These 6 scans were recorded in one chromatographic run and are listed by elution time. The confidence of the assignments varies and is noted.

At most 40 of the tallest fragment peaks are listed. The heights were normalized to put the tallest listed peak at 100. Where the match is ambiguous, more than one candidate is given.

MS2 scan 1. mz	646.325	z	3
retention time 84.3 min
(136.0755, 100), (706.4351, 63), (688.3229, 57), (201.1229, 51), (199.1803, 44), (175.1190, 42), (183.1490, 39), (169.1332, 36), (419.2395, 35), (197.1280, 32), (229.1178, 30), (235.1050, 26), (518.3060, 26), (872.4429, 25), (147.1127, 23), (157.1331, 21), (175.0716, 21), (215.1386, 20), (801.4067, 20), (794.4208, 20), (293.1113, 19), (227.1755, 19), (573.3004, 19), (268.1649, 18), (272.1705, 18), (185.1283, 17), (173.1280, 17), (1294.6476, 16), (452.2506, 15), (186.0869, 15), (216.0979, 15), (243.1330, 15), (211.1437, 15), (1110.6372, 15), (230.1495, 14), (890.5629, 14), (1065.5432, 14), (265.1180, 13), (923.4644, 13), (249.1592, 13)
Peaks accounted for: 147.1127 [y1], 573.3004 [y6], 688.3229 [y7], 801.4067 [y8], 872.4429 [y9], 216.0979 [b2], 1065.5432 [b9], 230.1495 [y2-H2O], 268.1649 [int. PVA], 136.0755 [imm(Y)]
Likeliest peptide: NTFYETLPVAIN(deam)GNGPTK (prob. 0.80); alternatively anything else (prob. 0.20)

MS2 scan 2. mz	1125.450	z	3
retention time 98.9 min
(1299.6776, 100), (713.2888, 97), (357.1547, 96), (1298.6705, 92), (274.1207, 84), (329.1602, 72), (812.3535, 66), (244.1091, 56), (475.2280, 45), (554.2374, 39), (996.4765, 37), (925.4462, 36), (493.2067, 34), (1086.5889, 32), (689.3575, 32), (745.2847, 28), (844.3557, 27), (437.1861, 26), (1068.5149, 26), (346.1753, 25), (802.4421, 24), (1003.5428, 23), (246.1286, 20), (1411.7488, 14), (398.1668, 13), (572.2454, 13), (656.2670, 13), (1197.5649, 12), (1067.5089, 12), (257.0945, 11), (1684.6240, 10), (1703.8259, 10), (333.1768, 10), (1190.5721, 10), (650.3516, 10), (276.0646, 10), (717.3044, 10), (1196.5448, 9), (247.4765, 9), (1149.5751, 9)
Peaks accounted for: 333.1768 [y3], 493.2067 [y4], 656.2670 [y5], 713.2888 [y6], 357.1547 [y6++], 812.3535 [y7], 925.4462 [y8], 996.4765 [y9], 1067.5089 [y10], 1196.5448 [y11], 398.1668 [y7-NH3++], 1068.5149 [y10 13C]
Likeliest peptide: MAGWQSYVDN(deam)LMC(cam)DGC(cam)C(cam)QEAAIVGYC(cam)DAK via the M+1 peak (prob. 0.50); alternatively MAGWQSYVDNLMC(cam)DGC(cam)C(cam)Q(deam)EAAIVGYC(cam)DAK via the M+1 peak (prob. 0.15); alternatively MAGWQ(deam)SYVDNLMC(cam)DGC(cam)C(cam)QEAAIVGYC(cam)DAK via the M+1 peak (prob. 0.10); alternatively MAGWQSYVDNLMC(cam)DGC(cam)C(cam)QEAAIVGYC(cam)DAK via the M+2 peak (prob. 0.10)
Deamidation and a 13C precursor both add about 1 Da.

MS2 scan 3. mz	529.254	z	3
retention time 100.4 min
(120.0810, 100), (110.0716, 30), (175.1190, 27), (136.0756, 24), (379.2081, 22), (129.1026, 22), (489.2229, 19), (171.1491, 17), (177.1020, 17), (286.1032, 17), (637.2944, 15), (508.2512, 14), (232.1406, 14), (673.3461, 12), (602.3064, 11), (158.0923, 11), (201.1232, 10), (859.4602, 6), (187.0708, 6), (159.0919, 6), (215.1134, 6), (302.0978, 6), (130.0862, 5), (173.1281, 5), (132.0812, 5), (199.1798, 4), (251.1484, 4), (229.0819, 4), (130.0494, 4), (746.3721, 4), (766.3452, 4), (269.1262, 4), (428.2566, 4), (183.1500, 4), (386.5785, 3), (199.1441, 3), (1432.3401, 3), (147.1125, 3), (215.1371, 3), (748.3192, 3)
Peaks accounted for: 175.1190 [y1], 232.1406 [y2], 379.2081 [y3], 508.2512 [y4], 637.2944 [y5], 489.2229 [b3], 602.3064 [b4], 673.3461 [b5], 158.0923 [y1-NH3], 215.1134 [y2-NH3], 748.3192 [y6-H2O], 177.1020 [a1], 251.1484 [int. HL], 110.0716 [imm(H)], 120.0810 [imm(F)]
Likeliest peptide: (cam)-FFHLAFEEEFGR (prob. 0.70); alternatively anything else (prob. 0.30)

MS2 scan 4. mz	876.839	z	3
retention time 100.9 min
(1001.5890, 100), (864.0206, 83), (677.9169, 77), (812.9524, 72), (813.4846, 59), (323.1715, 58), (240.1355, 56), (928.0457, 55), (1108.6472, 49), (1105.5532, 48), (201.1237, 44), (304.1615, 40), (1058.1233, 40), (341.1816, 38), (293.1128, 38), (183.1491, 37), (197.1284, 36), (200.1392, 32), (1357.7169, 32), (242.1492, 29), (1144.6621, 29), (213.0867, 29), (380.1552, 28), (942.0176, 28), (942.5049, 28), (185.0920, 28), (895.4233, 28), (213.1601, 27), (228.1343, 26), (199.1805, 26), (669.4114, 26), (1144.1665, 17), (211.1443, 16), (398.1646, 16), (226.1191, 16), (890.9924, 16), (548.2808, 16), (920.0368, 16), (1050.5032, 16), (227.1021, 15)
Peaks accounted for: 677.9169 [y13++], 813.4846 [y16++], 864.0206 [y17++], 928.0457 [y18++], 1001.5890 [y19++], 1058.1233 [y20++], 1108.6472 [y21++], 1144.1665 [y22++], 341.1816 [b4], 669.4114 [y13-NH3++], 323.1715 [b4-H2O], 242.1492 [a3], 183.1491 [int. LP-CO], 211.1443 [int. LP], 226.1191 [int. APG], 240.1355 [int. APA], 1144.6621 [y22++ 13C]
Likeliest peptide: TAPAATLFQTSALPPALLRPAPGPIR via the M+1 peak (prob. 0.90)

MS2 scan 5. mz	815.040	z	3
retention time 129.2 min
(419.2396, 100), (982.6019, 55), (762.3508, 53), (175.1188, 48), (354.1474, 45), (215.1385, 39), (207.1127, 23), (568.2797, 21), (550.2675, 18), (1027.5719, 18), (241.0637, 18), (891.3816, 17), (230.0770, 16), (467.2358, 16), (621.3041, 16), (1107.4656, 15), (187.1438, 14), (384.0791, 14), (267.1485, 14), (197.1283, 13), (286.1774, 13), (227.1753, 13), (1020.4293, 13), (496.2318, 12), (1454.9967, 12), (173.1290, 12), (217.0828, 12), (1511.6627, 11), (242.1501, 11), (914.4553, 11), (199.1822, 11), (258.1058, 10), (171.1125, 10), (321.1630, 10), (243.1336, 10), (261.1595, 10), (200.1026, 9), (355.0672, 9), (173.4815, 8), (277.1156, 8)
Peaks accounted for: 175.1188 [y1], 419.2396 [y3], 762.3508 [y7], 891.3816 [y8], 1020.4293 [y9], 1107.4656 [y10], 286.1774 [int. LTA]
Likeliest peptide: C(cam)PLLTAQFFEQSEEGGNDPFR via the M+1 peak (prob. 0.85); alternatively anything else (prob. 0.15)

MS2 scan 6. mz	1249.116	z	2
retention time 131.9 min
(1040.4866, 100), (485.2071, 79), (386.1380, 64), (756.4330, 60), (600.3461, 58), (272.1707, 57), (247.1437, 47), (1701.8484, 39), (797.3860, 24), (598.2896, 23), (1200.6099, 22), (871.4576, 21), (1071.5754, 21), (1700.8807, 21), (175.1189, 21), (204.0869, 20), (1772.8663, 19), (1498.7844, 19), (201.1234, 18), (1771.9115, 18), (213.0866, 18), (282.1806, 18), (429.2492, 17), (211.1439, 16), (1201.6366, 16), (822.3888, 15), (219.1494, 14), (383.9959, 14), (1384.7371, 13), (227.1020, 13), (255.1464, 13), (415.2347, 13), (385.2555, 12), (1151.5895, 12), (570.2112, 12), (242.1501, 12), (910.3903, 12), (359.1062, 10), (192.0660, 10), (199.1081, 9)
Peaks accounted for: 175.1189 [y1], 272.1707 [y2], 385.2555 [y3], 600.3461 [y5], 756.4330 [y7], 871.4576 [y8], 1071.5754 [y10], 1200.6099 [y11], 1384.7371 [y13], 1498.7844 [y14], 386.1380 [b3], 485.2071 [b4], 598.2896 [b5], 797.3860 [b7], 255.1464 [y2-NH3], 201.1234 [int. SL], 211.1439 [int. LP], 242.1501 [int. LQ]
Likeliest peptide: C(pyrocam)LEVLQASDNAIESLDGVTNLPR (prob. 0.70); alternatively anything else (prob. 0.30)

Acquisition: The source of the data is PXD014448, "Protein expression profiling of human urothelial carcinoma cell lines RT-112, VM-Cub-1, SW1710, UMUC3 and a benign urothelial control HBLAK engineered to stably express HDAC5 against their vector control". Source species: Homo sapiens. Recorded for this sample: strain: UM-UC-3; material: cultured cells; genotype: HDAC5 overexpression (lentiviral); health: urothelial carcinoma; medium: DMEM GlutaMAX with 10% fetal calf serum. Proteolytic enzyme: trypsin. The instrument was Q Exactive, and the fragmentation method was HCD.